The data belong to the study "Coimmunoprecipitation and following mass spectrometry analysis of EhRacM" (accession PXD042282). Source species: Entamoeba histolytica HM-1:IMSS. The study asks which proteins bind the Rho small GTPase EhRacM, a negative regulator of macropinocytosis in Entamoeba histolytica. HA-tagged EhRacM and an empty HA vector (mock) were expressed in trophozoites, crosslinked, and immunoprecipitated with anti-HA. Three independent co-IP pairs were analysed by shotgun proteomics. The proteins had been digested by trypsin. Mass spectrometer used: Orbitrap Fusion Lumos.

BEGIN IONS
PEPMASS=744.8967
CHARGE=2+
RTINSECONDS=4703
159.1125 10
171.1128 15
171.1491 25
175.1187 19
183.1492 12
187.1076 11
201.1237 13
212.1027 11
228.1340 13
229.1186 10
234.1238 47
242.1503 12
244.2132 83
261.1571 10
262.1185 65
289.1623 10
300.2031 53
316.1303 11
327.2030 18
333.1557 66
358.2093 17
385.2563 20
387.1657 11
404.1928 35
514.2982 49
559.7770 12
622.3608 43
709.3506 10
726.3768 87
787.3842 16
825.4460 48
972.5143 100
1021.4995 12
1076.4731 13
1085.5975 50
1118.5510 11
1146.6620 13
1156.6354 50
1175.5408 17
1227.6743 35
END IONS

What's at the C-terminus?
Residue: arginine (R).

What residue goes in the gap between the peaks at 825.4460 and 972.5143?
Observed difference: 147.0683. Matching residue: phenylalanine (F). Residue mass: 147.0684.

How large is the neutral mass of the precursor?
The value is 1487.779 Da, the product of (m/z − 1.00728) and 2.

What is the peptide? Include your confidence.
NFAALFVPDEPIR 0.99

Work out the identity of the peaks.
175.1187 is y1 | 234.1238 is a2 | 261.1571 is int. LF | 262.1185 is b2 | 316.1303 is b3-NH3 | 333.1557 is b3 | 385.2563 is y3 | 387.1657 is b4-NH3 | 404.1928 is b4 | 514.2982 is y4 | 709.3506 is y6-NH3 | 726.3768 is y6 | 825.4460 is y7 | 972.5143 is y8 | 1085.5975 is y9 | 1156.6354 is y10 | 1227.6743 is y11

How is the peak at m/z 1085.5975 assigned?
The signal at m/z 1085.5975 corresponds to y9, namely the last 9 residues (LFVPDEPIR), charge 1+.

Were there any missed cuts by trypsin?
No.

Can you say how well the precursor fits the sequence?
We calculate m/z 744.8959, so the error is +1.1 ppm.